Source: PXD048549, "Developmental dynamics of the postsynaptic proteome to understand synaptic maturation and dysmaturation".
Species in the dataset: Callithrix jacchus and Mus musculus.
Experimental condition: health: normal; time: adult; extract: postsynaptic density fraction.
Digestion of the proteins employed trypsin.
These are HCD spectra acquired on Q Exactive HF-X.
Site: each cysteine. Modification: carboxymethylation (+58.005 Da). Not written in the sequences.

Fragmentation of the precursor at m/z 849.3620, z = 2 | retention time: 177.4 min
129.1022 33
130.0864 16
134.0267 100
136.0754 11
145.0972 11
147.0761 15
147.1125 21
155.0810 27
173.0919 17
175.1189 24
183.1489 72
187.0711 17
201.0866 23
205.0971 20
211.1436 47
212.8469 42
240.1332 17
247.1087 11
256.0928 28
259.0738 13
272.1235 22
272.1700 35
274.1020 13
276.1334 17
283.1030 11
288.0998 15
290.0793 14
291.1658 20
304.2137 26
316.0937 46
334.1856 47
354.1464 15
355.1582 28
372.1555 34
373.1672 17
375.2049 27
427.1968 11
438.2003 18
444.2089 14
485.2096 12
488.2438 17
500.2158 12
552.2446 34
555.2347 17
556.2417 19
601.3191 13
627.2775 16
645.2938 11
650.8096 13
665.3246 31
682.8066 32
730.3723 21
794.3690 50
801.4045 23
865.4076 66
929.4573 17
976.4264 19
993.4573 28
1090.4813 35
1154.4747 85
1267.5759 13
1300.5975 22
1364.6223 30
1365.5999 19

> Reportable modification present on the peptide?
Yes, this peptide has oxidation on M12.

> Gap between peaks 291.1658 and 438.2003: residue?
The match is methionine (M) with oxidation: gap 147.0345, residue mass 147.0354.

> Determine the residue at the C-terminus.
Lysine (K).

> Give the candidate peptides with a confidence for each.
ATCPLCQAELNM(ox)GSK
Estimated confidence: confident
Lower-ranked matches: none close

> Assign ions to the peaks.
* 147.11 = y1
* 291.17 = y3
* 438.20 = y4
* 552.24 = y5
* 665.32 = y6
* 794.37 = y7
* 865.41 = y8
* 993.46 = y9
* 1154.47 = y10
* 1267.58 = y11
* 1364.62 = y12
* 682.81 = y12^2+
* 173.09 = b2
* 129.10 = y1-H2O
* 130.09 = y1-NH3
* 488.24 = y5-CH4SO
* 730.37 = y7-CH4SO
* 801.40 = y8-CH4SO
* 976.43 = y9-NH3
* 1090.48 = y10-CH4SO
* 650.81 = y12-CH4SO^2+
* 155.08 = b2-H2O
* 316.09 = b3-H2O
* 145.10 = a2
* 372.16 = CPL internal
* 500.22 = PLCQ internal

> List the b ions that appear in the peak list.
b2.